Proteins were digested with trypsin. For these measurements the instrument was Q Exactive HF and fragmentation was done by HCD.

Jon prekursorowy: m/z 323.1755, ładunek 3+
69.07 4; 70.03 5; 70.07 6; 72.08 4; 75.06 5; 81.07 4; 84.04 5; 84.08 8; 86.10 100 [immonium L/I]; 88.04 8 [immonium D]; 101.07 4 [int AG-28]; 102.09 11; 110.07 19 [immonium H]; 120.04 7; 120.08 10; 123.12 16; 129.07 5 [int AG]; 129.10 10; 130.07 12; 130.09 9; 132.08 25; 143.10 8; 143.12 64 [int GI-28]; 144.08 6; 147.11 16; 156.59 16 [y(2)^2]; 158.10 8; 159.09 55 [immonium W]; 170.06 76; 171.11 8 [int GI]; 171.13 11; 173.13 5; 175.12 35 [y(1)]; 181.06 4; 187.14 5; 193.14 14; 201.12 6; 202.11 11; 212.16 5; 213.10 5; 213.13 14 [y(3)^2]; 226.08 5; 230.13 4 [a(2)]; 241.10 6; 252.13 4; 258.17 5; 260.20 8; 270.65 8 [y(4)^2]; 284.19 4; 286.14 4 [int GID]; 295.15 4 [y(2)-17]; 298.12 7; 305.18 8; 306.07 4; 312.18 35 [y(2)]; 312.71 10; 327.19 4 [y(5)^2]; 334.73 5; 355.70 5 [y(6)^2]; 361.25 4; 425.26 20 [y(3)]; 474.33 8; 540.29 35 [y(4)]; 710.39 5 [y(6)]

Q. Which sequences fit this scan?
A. WAGIDIHR
P(correct): 99%

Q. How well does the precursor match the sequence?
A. The calculated m/z is 323.1751, so the error is +1.2 ppm.

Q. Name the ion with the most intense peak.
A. m/z 86.10 is immonium L/I: the immonium ion of leucine or isoleucine.